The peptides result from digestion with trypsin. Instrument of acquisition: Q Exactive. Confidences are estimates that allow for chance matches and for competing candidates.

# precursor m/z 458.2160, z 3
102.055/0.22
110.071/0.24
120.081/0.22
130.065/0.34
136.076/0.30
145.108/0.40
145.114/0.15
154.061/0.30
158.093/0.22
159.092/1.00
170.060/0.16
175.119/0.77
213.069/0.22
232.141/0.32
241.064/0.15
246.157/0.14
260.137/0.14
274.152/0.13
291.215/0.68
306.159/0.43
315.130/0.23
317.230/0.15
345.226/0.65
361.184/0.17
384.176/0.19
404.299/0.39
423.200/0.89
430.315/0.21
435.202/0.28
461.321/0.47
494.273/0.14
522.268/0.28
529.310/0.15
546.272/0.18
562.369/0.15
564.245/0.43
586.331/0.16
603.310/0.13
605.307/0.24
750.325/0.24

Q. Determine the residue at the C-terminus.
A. R, that is, arginine.

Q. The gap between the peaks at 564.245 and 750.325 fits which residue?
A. Subtraction gives 186.080, which matches the residue mass of tryptophan (W) (186.079).

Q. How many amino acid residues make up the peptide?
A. The peptide has 9 residues.

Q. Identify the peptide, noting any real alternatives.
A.
1. [+144.1021]-YDVTWEEMR [0.99]

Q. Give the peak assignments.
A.
imm W	159.092
b2+	423.200
y1+	175.119
y4+	564.245
y2+	306.159
tag ion	145.108
imm Y	136.076
b3+	522.268
y3+	435.202
b4-H2O+	605.307
y5+	750.325
imm E	102.055
y1-NH3+	158.093
a3+	494.273

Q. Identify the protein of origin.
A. ER membrane protein complex subunit 2 (Emc2, Q9CRD2), residues 8 to 16.